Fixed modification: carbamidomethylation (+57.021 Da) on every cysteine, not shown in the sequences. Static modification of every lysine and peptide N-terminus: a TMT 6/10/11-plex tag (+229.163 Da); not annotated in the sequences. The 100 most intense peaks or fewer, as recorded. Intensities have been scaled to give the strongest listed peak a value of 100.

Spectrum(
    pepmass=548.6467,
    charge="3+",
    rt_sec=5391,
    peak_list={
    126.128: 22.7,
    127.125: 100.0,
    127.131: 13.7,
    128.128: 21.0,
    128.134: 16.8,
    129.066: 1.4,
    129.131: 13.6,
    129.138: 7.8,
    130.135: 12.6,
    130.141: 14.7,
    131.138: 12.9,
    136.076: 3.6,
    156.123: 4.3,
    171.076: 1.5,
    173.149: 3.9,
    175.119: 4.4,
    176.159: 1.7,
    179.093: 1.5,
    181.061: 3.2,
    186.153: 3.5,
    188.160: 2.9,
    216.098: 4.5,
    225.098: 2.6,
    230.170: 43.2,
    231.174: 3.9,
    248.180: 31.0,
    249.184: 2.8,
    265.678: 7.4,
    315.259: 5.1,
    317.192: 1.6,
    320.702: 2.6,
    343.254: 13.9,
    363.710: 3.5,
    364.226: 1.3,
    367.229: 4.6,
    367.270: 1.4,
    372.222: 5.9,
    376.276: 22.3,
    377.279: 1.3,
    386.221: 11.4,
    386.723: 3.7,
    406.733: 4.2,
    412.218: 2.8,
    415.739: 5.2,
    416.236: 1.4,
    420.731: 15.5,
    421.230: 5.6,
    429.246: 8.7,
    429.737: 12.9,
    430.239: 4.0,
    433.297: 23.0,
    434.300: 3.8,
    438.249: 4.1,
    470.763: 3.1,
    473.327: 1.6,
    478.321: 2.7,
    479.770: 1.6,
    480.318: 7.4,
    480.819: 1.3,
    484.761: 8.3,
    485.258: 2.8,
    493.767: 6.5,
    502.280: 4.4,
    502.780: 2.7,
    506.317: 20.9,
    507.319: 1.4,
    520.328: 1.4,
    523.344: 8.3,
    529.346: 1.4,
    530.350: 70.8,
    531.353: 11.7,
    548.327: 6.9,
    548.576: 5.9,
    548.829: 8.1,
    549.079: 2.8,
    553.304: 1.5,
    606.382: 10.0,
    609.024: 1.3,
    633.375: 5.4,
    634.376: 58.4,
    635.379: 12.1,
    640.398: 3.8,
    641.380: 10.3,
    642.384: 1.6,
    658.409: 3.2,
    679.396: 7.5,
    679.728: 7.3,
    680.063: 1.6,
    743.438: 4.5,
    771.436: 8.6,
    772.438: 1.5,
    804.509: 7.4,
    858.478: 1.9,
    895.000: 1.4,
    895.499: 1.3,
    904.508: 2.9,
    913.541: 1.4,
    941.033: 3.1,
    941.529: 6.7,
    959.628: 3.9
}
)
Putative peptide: LYQHSQQPGK - 99%
Modifications: only the fixed ones
Elemental formula: C68[13C]8H120N18[15N]2O20
Monoisotopic mass: 1642.9197 Da
Intensity explained: 75%
Species: Homo sapiens
Precursor neutral mass: 1642.918 Da
Order taken from the database: none
Interpreted peaks: 376.276 y1 +K; 433.297 y2 +G; 530.350 y3 +P; 265.678 y3^2; 658.409 y4 +Q; 343.254 b1 +L; 506.317 b2 +Y; 634.376 b3 +Q; 771.436 b4 +H; 386.221 b4^2; 429.737 b5^2 +S; 493.767 b6^2 +Q; 640.398 y4-H2O; 641.380 y4-NH3; 420.731 b5-H2O^2; 484.761 b6-H2O^2; 315.259 a1; 478.321 a2; 606.382 a3; 743.438 a4; 216.098 int SQ; 225.098 int HS; 136.076 immonium Y; 230.170 cleaved tag; 126.128 reporter; 127.125 reporter; 127.131 reporter; 128.128 reporter; 128.134 reporter; 129.131 reporter; 129.138 reporter; 130.135 reporter; 130.141 reporter; 131.138 reporter; 231.174 cleaved tag isotope; 377.279 y1 isotope; 386.723 b4^2 isotope; 421.230 b5-H2O^2 isotope; 430.239 b5^2 isotope; 434.300 y2 isotope; 485.258 b6-H2O^2 isotope; 507.319 b2 isotope; 531.353 y3 isotope; 635.379 b3 isotope; 642.384 y4-NH3 isotope; 772.438 b4 isotope

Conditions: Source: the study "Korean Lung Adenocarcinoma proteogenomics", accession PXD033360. organism=Homo sapiens. Sample details: material: lung tissue; clinical group: never-smoker lung adenocarcinoma without EGFR or ALK alteration; extract: tryptic peptides, high-pH reversed-phase fraction, global proteome; fraction: 11. Enzymatic digestion was performed using trypsin. Setup: Q Exactive, HCD.